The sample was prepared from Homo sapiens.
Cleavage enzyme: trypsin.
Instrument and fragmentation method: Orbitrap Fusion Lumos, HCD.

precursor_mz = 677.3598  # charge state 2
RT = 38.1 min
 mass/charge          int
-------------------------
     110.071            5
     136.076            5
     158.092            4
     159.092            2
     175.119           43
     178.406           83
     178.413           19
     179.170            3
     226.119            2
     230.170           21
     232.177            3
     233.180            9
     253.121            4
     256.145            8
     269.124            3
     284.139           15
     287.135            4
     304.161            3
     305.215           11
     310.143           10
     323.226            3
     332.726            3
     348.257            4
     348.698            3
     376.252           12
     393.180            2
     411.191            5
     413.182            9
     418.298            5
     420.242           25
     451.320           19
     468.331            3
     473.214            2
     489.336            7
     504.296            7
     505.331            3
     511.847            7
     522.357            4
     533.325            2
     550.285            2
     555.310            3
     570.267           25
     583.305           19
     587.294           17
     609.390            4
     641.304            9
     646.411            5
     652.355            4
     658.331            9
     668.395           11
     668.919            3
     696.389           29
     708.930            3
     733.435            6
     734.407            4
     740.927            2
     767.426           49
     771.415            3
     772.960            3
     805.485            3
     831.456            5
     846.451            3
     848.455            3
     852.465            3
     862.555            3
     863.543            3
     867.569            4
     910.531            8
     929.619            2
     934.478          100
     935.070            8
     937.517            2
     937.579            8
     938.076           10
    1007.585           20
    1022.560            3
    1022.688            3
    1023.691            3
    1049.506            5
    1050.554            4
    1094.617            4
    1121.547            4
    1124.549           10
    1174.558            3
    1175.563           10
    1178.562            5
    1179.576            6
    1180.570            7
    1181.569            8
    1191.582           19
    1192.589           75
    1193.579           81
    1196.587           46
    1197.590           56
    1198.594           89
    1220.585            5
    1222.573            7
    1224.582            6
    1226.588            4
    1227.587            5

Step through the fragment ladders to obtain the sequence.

Precursor neutral mass is 1352.705 Da (m/z 677.3598, charge state 2+).

y-ion series, C-terminus onward, starting at 19.018 (water plus a proton):
y1 175.119: +156.101 = R
y2 304.161: +129.042 = E
y4 587.294: +283.133 = maybe P + W; order not shown
y5 658.331: +71.037 = A
y6 771.415: +113.084 = L/I
y7 934.478: +163.063 = Y
From the final y ion to the whole peptide (MH+): 419.23 = D with the terminal +304.21

b series from the N-terminal end, starting value H+ (1.007):
b1 420.242: +419.235 = D with the terminal +304.21
b2 583.305: +163.063 = Y
b3 696.389: +113.084 = L/I
b4 767.426: +71.037 = A
b6 1050.554: +283.128 = maybe P + W; order not shown
From: last b ion; to: whole peptide (MH+ - H2O); difference: 285.15 = maybe E + R, or V + W; order not shown

From these steps alone: (tmtpro)-DYLA[283.128]ER. Each L may be isoleucine.

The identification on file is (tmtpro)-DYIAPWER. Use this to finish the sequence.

283.128 = PW (calculated 283.132)
Peptide mass: 1352.705 Da (calculated).

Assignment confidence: near certain, 99%
Labelled peaks: immonium Y = 136.08 | y1-NH3 = 158.09 | immonium W = 159.09 | y1 = 175.12 | y2-NH3 = 287.14 | y2 = 304.16 | cleaved tag = 305.22 | internal PWE = 413.18 | b1 = 420.24 | y3-NH3 = 473.21 | a2 = 555.31 | y4-NH3 = 570.27 | b2 = 583.31 | y4 = 587.29 | y5-NH3 = 641.30 | y5 = 658.33 | a3 = 668.40 | b3 = 696.39 | b4 = 767.43 | y6 = 771.42 | y7 = 934.48 | a6 = 1022.56 | b6 = 1050.55